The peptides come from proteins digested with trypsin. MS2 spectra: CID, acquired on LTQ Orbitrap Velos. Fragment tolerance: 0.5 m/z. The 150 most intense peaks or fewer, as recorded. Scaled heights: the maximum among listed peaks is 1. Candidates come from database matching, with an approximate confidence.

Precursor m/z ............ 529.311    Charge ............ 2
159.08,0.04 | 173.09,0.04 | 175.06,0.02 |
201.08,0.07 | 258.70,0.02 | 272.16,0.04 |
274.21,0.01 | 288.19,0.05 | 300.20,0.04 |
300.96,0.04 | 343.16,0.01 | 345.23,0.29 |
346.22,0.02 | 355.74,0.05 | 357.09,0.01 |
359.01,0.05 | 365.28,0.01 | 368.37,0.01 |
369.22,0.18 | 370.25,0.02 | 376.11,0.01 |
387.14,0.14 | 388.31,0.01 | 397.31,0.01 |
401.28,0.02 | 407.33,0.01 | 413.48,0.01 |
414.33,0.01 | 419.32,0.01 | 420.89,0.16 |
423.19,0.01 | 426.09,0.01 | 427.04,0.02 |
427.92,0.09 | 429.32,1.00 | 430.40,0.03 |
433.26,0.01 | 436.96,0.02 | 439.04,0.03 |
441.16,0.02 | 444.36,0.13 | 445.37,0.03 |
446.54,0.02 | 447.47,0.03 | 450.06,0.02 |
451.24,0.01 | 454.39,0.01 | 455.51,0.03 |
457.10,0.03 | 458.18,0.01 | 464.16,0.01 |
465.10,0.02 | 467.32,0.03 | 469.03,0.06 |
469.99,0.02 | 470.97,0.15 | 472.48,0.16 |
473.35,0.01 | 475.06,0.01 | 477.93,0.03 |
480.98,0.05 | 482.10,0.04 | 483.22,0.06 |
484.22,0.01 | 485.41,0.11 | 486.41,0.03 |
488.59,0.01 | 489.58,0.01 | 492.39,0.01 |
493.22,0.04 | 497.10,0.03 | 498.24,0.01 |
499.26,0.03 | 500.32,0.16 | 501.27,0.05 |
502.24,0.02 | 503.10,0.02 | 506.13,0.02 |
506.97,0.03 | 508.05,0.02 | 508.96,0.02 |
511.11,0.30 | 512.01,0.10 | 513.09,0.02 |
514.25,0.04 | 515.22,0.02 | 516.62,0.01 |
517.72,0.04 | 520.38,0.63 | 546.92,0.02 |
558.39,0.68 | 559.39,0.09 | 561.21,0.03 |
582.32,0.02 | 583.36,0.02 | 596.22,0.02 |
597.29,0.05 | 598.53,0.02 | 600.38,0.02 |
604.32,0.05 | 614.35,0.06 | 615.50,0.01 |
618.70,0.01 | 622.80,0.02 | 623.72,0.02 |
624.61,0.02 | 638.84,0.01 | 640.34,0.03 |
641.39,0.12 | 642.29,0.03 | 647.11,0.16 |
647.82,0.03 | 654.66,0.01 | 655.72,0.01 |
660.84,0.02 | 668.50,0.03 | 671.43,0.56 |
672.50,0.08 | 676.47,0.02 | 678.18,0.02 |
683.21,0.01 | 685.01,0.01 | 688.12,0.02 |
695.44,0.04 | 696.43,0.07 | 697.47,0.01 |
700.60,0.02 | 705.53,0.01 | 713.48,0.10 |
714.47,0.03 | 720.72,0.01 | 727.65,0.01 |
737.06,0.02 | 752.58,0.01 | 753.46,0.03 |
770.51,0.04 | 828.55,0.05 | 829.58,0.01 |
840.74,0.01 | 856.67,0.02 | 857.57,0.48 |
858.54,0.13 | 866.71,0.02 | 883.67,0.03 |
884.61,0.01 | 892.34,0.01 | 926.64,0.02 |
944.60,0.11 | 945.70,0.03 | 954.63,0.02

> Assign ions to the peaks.
  429.32 y7++
  558.39 y5
  520.38 precursor-H2O++
  671.43 y6
  857.57 y7
  345.23 y3
  369.22 b3-H2O
  500.32 b4
  387.14 b3
  858.54 y7 M+1
  444.36 y4
  944.60 y8
  713.48 b6
  559.39 y5 M+1
  672.50 y6 M+1
  201.08 b2
  696.43 b6-NH3
  614.35 b5
  288.19 y2
  501.27 b4 M+1
  695.44 b6-H2O
  173.09 a2
  770.51 b7
  159.08 immonium W
  753.46 b7-NH3
  445.37 y4 M+1
  945.70 y8 M+1
  883.67 b8
  714.47 b6 M+1
  175.06 y1
  926.64 y8-H2O
  370.25 b3-H2O M+1
  615.50 b5 M+1
  697.47 b6-NH3 M+1
  884.61 b8 M+1
  388.31 b3 M+1

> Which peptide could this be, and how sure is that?
  LSWINVGLR: 99%

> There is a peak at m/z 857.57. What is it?
m/z 857.57 is y7: the last 7 residues (WINVGLR), charge 1+.

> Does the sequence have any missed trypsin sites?
Missed sites: 0.

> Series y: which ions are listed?
y1, y2, y3, y4, y5, y6, y7 and y8.